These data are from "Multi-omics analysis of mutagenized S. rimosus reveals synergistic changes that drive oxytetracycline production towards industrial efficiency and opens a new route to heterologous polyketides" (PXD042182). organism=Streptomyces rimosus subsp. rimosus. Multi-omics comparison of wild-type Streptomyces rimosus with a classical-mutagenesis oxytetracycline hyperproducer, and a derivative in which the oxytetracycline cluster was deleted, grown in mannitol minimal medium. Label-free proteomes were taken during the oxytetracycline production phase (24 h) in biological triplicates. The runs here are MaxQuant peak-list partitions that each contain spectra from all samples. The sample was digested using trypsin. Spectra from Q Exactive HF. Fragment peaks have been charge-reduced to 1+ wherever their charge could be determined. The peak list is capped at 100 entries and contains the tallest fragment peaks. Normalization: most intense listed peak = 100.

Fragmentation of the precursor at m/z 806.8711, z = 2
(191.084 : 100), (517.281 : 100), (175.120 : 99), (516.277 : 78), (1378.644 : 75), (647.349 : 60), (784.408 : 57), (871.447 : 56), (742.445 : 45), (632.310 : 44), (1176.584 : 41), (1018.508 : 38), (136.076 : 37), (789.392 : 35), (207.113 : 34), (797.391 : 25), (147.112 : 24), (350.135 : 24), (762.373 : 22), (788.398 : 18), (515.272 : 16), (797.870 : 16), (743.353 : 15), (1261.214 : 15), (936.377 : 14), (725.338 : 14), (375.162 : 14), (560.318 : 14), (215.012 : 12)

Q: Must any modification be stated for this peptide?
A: Negative.

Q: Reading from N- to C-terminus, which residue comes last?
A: Arginine [R].

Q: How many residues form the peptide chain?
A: Peptide length = 15 residues.

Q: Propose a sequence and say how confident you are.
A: YADSGTFSHSTAVNR
Assignment confidence: very strong, 99%

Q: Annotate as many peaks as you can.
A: 175.120 [y1] | 1378.644 [y13] | 647.349 [y6] | 784.408 [y7] | 871.447 [y8] | 632.310 [y12++] | 1176.584 [y11] | 1018.508 [y9] | 136.076 [imm. Y] | 207.113 [a2] | 350.135 [b3] | 797.870 [precursor-H2O++] | 725.338 [y14++] | 560.318 [y5]